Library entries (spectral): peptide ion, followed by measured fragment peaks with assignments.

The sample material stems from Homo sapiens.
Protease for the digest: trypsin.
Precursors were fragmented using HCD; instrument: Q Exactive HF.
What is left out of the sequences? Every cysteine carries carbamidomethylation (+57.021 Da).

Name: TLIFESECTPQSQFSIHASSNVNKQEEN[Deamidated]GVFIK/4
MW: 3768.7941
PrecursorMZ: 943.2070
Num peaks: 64
261.16 18 internal-IF
277.12 21 internal-FE
328.22 33 b3
342.20 18
377.11 7 internal-SEC
387.15 13 internal-QEE
390.20 12 internal-IFE
407.27 14 y3
473.24 7
493.19 7 internal-FESE
563.36 48 y5
652.81 11
678.38 21 y6
777.40 13
807.42 13 y7
811.52 6
829.44 14
833.16 11
847.42 7 y15^2
857.02 7
883.44 17
891.44 19
897.11 44 y24^3
925.45 21
930.80 15 y25^3
934.48 12
936.46 19 y8
944.98 7
951.47 25 y17^2
984.81 7
1008.52 11
1016.48 7
1018.00 7
1019.50 7
1020.50 12
1047.50 17 y9-17
1051.53 14 y19^2
1052.03 20 y19^2 13C
1056.50 15
1064.51 20 y9
1099.52 7
1125.06 12 y20^2
1125.57 23
1131.53 12
1143.54 13
1149.54 13
1189.09 16 y21^2
1189.57 13
1193.63 7
1232.62 30 y22^2
1272.61 14
1287.63 7 y23-18^2
1288.63 17 y11-18
1297.63 6
1304.62 100
1306.65 13 y11
1336.66 12 y24-17^2
1345.17 77 y24^2
1369.75 7
1370.72 16
1395.68 13 y25^2
1476.20 12
1476.72 7
1693.86 7 y15
Conf.: 0.99